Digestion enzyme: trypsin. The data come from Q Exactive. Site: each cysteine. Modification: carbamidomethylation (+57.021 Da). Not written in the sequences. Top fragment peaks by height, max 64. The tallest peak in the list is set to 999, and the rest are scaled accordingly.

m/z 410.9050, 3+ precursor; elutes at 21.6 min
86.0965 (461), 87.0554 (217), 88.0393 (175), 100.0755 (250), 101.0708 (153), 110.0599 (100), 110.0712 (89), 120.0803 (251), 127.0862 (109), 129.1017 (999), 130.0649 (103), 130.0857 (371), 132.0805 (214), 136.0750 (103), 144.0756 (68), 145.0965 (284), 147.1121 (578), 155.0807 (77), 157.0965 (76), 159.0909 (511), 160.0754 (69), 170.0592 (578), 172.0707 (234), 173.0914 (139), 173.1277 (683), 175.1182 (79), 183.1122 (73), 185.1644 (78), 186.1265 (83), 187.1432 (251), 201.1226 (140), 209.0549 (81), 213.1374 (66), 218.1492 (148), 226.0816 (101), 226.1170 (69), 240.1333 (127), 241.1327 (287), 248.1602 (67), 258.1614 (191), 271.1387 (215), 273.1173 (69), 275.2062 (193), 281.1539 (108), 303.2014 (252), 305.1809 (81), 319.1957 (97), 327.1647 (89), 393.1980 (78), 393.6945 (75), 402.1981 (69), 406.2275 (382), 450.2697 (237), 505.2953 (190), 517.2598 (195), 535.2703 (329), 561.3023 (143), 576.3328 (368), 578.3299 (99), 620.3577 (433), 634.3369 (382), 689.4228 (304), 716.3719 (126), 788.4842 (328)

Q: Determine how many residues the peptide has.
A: It contains 12 residues.

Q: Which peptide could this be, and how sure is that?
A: ATNGVVLATEKK
Match probability: 99%
Other candidates: -

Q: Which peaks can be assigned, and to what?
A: imm. L/I = 86.0965, imm. N = 87.0554, y1-H2O+ = 129.1017, y1-NH3+ = 130.0857, a2+ = 145.0965, y1+ = 147.1121, b2-H2O+ = 155.0807, b2+ = 173.0914, int NGV = 271.1387, int TNG = 273.1173, y2+ = 275.2062, y4+ = 505.2953, y5+ = 576.3328, y6+ = 689.4228, y7+ = 788.4842
Probably co-isolated: WVESTAK [z=2] - y2+ = 218.1492, y3+ = 319.1957, y4+ = 406.2275, y5+ = 535.2703, y6+ = 634.3369